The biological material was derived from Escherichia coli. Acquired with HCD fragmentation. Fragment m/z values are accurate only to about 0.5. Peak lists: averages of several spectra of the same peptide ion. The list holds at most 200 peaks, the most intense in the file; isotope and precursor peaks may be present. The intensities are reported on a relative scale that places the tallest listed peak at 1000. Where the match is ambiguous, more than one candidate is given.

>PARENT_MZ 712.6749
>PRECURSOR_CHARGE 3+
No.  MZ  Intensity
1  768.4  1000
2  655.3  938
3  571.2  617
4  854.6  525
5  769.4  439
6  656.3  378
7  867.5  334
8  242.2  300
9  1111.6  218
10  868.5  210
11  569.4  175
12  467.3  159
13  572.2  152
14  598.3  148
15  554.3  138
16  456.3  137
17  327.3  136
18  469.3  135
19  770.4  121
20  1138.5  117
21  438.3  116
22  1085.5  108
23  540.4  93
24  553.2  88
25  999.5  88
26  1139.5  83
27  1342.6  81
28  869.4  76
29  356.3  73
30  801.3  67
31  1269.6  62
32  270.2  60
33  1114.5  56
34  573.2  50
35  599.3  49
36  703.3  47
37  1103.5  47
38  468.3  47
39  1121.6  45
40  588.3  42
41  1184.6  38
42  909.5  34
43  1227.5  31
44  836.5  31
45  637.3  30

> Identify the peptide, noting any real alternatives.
{"IQINVPEDNDMVLGMYER": "confident"}

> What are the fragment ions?
768.4 [y6], 655.3 [y5], 769.4 [y6 M+1], 656.3 [y5 M+1], 867.5 [y7], 242.2 [b2], 868.5 [y7 M+1], 467.3 [y3], 598.3 [y4], 327.3 [a3], 469.3 [b4], 1138.5 [b10], 540.4 [a5], 1139.5 [b10 M+1], 1342.6 [y11], 1269.6 [b11], 599.3 [y4 M+1], 468.3 [y3 M+1], 1121.6 [b10-NH3], 909.5 [b8], 1227.5 [y10], 637.3 [y5-H2O]